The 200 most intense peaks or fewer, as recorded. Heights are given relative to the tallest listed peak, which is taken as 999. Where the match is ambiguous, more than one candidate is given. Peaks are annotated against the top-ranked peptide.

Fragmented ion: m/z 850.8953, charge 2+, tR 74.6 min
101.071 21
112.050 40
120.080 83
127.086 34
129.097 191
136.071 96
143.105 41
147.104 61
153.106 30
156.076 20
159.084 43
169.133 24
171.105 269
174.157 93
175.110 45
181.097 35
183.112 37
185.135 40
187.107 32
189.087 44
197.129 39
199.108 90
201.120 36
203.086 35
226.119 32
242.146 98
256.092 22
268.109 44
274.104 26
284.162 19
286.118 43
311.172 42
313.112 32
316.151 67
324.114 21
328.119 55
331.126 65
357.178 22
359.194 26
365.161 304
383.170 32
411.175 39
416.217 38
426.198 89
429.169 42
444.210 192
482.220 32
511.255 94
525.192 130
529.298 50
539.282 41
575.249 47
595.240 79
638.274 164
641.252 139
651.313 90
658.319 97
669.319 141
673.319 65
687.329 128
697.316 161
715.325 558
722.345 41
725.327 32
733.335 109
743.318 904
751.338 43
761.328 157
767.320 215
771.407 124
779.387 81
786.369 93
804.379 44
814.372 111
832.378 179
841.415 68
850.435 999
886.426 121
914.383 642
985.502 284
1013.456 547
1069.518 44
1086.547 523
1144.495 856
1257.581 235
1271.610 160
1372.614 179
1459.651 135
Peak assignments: immonium F (120.080), b3 (242.146), internal-ASD-18 (256.092), internal-ASD (274.104), b4-18 (311.172), internal-SDI (316.151), y2 (324.114), internal-GASD (331.126), a5 (416.217), b5-18 (426.198), b5 (444.210), y4 (525.192), b6-18 (539.282), y5 (638.274), y6 (767.320), y7 (914.383), y8 (1013.456), y9 (1144.495), y10 (1257.581), y11 (1372.614), y12 (1459.651)
Peptide: LGASDIMVFEISNC[Methylthio]R
Match confidence: 99%
Precursor mass error: +1.7 ppm
Matched intensity: 33%
Backbone bonds with an ion: 10 of 14
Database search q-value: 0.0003
Taxon: Saccharomyces cerevisiae

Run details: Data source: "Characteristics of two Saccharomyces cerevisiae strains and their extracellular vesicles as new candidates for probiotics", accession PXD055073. The sample was sourced from Saccharomyces cerevisiae. The study compares the probiotic properties of two Saccharomyces cerevisiae strains with a commercial probiotic yeast (S. boulardii) and characterises their extracellular vesicles. The vesicles were isolated by multistep filtration and their protein cargo was profiled by LC-MS/MS to find extracellular vesicle marker proteins. Digested with trypsin. Note that the instrument was Q Exactive.